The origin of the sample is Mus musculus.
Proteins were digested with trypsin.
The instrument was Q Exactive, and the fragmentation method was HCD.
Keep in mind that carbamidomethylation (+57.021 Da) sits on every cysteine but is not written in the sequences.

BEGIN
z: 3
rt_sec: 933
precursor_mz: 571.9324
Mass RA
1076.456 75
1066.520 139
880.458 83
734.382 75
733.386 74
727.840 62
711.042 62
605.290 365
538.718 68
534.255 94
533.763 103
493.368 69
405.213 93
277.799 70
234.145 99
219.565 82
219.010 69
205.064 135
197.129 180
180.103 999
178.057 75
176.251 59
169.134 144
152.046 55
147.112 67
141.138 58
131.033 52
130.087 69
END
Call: LM[Oxidation]GSNEGEFKAEGNSK
Confidence: 99%
Mods: oxidation on M2; Chemical formula: C70H112N20O28S; Calculated mass: 1712.7676 Da; Error: +4.5 ppm; Matched intensity: 38%; Bonds covered: 8 of 15; Protein match: Collagen alpha-1(III) chain (Col3a1, P08121); Position in protein: 1390-1405; Species: Mus musculus; Order not shown by the fragments: L1-E6, G7-E8, G13-N14
Fragment annotation: y1 = 147.112 | y2 = 234.145 | y4 = 405.213 | y5 = 534.255 | y6 = 605.290 | y7 = 733.386 | y8 = 880.458 | y10 = 1066.520 | y10++ = 533.763 | y1-NH3 = 130.087 | b2-CH4SO = 197.129